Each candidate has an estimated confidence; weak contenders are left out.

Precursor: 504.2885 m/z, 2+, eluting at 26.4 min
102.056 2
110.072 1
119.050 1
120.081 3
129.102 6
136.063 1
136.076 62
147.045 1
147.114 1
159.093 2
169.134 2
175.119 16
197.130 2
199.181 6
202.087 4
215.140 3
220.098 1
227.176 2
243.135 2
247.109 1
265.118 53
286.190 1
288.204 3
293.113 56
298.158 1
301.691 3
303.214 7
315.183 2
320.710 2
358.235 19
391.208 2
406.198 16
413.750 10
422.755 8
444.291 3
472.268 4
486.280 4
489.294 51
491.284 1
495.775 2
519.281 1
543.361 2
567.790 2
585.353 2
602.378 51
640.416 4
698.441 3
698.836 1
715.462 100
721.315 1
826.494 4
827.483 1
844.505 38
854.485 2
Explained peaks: 715.462 y5; 136.076 Imm-Y; 293.113 b2; 265.118 a2; 602.378 y4; 489.294 y3; 844.505 y6; 358.235 y5 2+; 406.198 b3; 175.119 y1; 413.750 y6-H2O 2+; 422.755 y6 2+; 303.214 y2; 199.181 internal LI-CO; 826.494 y6-H2O; 472.268 y3-NH3; 698.441 y5-NH3; 215.140 internal EL-CO; 301.691 y4 2+; 102.056 Imm-E; 227.176 internal LI; 159.093 Imm-W; 495.775 prec-NH3 2+; 243.135 internal EL; 315.183 internal WK; 585.353 y4-NH3; 286.190 y2-NH3; 827.483 y6-NH3; 491.284 a4; 519.281 b4
Likeliest peptide: YELIWKR
Match probability: 0.99
Lower-ranked matches: none close
Modified residues: none
Chemical formula: C49H74N12O11
Calculated mass: 1006.5600 Da
Explained intensity: 91%
Bonds covered: 6 of 6
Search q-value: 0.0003
Neutral mass: 1006.562 Da
Peptide ends: one end was not made by the enzyme

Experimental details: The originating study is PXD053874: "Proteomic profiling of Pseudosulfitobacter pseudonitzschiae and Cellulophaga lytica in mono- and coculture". Species listed for the study: Cellulophaga lytica and Pseudosulfitobacter pseudonitzschiae. Sample details: material: cells from agar colonies; medium: RMAR agar (1.2% agar). The proteins were cleaved with trypsin. Fragmentation was carried out by HCD, with Orbitrap Exploris 480 as the instrument.